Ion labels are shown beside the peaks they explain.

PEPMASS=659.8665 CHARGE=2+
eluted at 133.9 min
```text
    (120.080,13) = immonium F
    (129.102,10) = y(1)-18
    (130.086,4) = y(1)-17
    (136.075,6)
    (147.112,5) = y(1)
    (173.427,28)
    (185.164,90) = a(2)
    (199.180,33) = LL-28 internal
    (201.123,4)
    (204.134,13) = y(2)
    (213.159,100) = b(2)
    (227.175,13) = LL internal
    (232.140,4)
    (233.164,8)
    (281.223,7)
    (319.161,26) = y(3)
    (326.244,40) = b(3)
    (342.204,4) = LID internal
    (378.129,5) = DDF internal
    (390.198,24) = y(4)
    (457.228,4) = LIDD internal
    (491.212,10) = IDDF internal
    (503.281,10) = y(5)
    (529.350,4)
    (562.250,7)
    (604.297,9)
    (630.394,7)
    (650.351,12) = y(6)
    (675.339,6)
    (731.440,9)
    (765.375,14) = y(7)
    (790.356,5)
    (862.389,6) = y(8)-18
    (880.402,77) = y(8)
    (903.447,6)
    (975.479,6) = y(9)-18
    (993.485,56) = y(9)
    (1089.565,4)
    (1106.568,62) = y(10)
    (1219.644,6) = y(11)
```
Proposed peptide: VLLIDDFLAN(+0.98)GK
ID confidence: 99%
Bond coverage: 11 of 11; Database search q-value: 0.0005; Observed mass: 1317.718 Da

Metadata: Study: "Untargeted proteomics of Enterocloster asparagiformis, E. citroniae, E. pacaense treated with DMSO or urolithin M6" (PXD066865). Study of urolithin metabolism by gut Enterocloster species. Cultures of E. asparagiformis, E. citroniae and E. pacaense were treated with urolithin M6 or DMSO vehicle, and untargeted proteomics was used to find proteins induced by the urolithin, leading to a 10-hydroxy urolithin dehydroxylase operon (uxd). Sample conditions: material: cell lysate; treatment: vehicle (DMSO); time: 4 h. Proteins were subjected to digestion with trypsin. Spectra were acquired on Orbitrap Fusion.